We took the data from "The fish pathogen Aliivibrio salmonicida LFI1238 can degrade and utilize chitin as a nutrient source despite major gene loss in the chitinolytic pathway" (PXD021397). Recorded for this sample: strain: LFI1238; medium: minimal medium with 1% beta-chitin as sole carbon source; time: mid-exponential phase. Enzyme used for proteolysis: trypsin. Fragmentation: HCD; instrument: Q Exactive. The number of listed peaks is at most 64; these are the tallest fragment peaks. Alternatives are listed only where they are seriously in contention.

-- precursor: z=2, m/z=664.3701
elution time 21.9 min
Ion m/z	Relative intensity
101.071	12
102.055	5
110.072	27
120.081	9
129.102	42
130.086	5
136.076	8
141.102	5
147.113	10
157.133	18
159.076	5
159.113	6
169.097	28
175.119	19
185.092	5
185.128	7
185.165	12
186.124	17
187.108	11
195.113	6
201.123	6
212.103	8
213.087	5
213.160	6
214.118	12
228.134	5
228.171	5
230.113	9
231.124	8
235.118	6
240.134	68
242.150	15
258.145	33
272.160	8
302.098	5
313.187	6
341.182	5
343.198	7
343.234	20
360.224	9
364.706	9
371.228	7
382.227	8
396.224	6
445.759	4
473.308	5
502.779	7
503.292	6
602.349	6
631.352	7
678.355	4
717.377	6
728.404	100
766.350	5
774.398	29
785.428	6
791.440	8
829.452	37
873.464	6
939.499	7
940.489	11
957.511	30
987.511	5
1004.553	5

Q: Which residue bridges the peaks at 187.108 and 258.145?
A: Measured gap 71.037 versus residue mass 71.037: a match to alanine (A).

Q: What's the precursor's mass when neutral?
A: 1326.726 Da, where the mass equals 2 times (m/z − 1.00728).

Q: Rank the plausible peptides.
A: VSAIQTPGASGALR
Reliability: 99%

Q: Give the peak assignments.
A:
mz,ion
101.071,Imm-Q
157.133,int AI-CO
159.076,int SA
159.113,a2
169.097,b2-H2O
175.119,y1
185.128,int AI
187.108,b2
212.103,int QT-H2O
230.113,int QT
240.134,b3-H2O
242.150,int IQ
258.145,b3
272.160,int SAI
313.187,int AIQ
343.198,int IQT
343.234,a4
364.706,y8++
371.228,b4
503.292,y5
631.352,y7
728.404,y8
829.452,y9
939.499,y10-H2O
940.489,y10-NH3
957.511,y10